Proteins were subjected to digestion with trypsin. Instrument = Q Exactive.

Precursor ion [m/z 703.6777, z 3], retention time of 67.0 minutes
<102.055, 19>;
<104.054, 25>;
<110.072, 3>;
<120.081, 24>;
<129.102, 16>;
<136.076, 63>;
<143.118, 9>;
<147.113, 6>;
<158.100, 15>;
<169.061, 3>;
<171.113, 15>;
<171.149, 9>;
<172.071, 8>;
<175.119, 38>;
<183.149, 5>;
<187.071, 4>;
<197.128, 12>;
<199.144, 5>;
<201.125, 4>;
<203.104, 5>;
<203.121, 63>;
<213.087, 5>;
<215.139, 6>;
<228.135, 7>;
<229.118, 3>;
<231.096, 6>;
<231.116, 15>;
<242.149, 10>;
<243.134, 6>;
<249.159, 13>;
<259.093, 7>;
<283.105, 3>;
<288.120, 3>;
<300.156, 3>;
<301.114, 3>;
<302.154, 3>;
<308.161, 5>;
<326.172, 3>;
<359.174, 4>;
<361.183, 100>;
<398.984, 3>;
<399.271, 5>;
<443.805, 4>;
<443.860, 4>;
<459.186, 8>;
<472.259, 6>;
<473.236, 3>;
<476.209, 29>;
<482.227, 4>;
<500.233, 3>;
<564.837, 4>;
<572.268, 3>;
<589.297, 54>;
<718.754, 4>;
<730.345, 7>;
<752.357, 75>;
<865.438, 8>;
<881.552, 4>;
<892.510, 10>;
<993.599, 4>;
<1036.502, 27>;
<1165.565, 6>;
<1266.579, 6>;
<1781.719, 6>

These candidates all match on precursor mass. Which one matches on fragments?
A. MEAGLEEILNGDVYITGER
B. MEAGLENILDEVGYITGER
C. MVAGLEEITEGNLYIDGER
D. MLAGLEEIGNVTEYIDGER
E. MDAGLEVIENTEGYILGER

Answer: C, MVAGLEEITEGNLYIDGER. b and y ions matched to peaks: 2 for A, 2 for B, 14 for C, 5 for D and 2 for E.

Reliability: near certain
Fragment matches: Imm-E = 102.055, Imm-M = 104.054, Imm-Y = 136.076, VA-CO internal = 143.118, EG-H2O internal = 169.061, VA internal = 171.113, GN internal = 172.071, y1 = 175.119, EG internal = 187.071, IT-H2O internal = 197.128, ID-CO internal = 201.125, TE-CO internal = 203.104, a2 = 203.121, TE-H2O internal = 213.087, IT internal = 215.139, NL internal = 228.135, ID internal = 229.118, TE internal = 231.096, b2 = 231.116, AGL internal = 242.149, LE internal = 243.134, EE internal = 259.093, EGN-H2O internal = 283.105, TEG internal = 288.120, GLE internal = 300.156, EGN internal = 301.114, b3 = 302.154, b4 = 359.174, y3 = 361.183, y4-NH3 = 459.186, b5 = 472.259, y4 = 476.209, y5-NH3 = 572.268, y5 = 589.297, b7 = 730.345, y6 = 752.357, y7 = 865.438, y9 = 1036.502, y10 = 1165.565, y11 = 1266.579